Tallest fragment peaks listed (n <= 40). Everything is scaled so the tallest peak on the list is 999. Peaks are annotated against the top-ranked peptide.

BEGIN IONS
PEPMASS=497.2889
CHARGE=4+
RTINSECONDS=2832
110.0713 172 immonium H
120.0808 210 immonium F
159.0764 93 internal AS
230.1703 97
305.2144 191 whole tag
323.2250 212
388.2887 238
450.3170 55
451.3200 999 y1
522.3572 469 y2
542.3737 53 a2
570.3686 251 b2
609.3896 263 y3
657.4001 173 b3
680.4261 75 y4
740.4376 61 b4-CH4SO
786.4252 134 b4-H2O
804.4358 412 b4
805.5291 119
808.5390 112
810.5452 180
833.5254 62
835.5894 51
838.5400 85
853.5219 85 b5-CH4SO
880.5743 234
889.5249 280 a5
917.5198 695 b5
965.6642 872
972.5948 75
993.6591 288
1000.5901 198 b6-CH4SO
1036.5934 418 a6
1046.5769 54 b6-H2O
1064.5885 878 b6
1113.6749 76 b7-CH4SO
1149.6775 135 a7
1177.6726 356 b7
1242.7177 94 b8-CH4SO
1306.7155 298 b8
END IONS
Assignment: K(+304.21)HSM(+15.99)LFIEASAK(+304.21) (very strong, 98%)
Modifications: a TMTpro tag on K1, oxidation on M4 and a TMTpro tag on K12 | Chemical formula: C77[13C]14H150N18[15N]4O24S | Calculated mass: 1985.1265 Da | Precursor error: -0.0 ppm | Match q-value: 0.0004 | Precursor neutral mass: 1985.126 Da

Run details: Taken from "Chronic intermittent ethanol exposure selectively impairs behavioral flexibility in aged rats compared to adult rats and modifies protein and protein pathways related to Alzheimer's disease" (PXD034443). The sample originates from Rattus norvegicus. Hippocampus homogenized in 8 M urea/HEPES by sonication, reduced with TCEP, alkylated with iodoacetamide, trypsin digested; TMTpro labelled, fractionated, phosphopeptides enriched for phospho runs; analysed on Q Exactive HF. The sample: material: hippocampus; time: young adult (8 weeks old at start); tmt mix: ethanol gavage and water gavage rats; fraction: 6. Proteolysis: trypsin. These spectra were measured on Q Exactive HF.